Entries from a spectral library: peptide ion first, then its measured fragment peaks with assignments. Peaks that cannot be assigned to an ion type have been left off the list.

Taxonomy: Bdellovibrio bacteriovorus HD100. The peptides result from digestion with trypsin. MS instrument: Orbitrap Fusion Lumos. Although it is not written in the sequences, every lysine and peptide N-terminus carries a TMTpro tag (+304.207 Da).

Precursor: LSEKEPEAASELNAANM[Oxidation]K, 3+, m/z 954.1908
305.2142;150 <cleaved tag>
390.3039;75 <a1>
418.2983;246 <b1>
451.3199;325 <y1>
505.3295;72 <b2>
533.8413;111 <b4^2+>
534.3558;233 <y2-64>
598.3604;650 <y2>
634.3724;110 <b3>
648.3997;255 <y3-64>
711.4097;381 <b7^2+>
712.3959;256 <y3>
719.4366;295 <y4-64>
746.9276;497 <b8^2+>
782.4443;375 <b9^2+>
783.4374;266 <y4>
790.4741;208 <y5-64>
816.9592;54 <b10-18^2+>
825.9611;263 <b10^2+>
854.4741;150 <y5>
881.4767;180 <b11-18^2+>
890.4832;716 <b11^2+>
904.5131;208 <y6-64>
932.8557;999 <precursor-64^3+>
947.0269;414 <b12^2+>
948.5155;270 <precursor-17^3+>
968.5106;182 <y6>
1004.0471;444 <b13^2+>
1039.5645;413 <b14^2+>
1066.6788;82 <b4>
1075.0839;199 <b15^2+>
1081.5984;106 <y7>
1132.1068;123 <b16^2+>
1195.7156;226 <b5>
1233.6764;119 <y9-64>
1297.6843;61 <y9>
1350.7100;395 <y10-18>
1492.8553;56 <b8>
1601.8431;101 <y13-64>
1665.8479;58 <y13>
Probability correct: 99%